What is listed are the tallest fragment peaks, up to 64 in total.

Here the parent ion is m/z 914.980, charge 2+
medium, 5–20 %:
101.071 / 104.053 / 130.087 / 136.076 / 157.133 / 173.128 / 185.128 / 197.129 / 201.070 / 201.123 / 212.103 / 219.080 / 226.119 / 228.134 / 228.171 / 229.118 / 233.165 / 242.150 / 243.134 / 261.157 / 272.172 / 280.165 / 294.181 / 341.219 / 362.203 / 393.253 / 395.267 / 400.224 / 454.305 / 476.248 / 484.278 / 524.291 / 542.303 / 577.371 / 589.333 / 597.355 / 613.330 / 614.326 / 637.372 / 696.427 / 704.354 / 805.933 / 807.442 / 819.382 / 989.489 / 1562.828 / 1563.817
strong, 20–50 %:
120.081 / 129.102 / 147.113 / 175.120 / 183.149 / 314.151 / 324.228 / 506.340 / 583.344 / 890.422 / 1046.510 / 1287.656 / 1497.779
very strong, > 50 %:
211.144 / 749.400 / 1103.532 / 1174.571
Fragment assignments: 147.113 [y1], 261.157 [y2], 362.203 [y3], 476.248 [y4], 589.333 [y5], 704.354 [y6], 819.382 [y7], 890.422 [y8], 989.489 [y9], 1046.510 [y10], 1103.532 [y11], 1174.571 [y12], 1287.656 [y13], 1497.779 [y15], 749.400 [y15(2+)], 805.933 [y16(2+)], 219.080 [b2], 542.303 [b5], 129.102 [y1-H2O], 130.087 [y1-NH3], 201.070 [b2-H2O], 314.151 [b3-H2O], 524.291 [b5-H2O], 637.372 [b6-H2O], 157.133 [LA-CO internal], 173.128 [SL-CO internal], 183.149 [LP-CO internal], 185.128 [LA internal], 201.123 [SL internal], 211.144 [LP internal], 228.134 [IN internal], 229.118 [DI internal], 242.150 [LAG internal], 324.228 [LPL internal], 395.267 [PLLA internal], 104.053 [imm(M)]
Proposed sequence: MSLPLLAGGVADDINTNK (prob. 99%)
PTMs: none; Explained intensity: 70%; Backbone bonds with an ion: 15 of 17; Species: Homo sapiens; Measured neutral mass: 1827.945 Da; Order not shown by the fragments: M1-S2, P4-L5

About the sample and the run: The sample originates from Homo sapiens. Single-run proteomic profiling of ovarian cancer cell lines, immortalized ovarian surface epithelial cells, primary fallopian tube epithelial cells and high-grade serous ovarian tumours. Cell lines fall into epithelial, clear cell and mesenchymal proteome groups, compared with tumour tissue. The sample: material: cell line; strain: A2780. Cleaved with trypsin. The fragments were produced by HCD.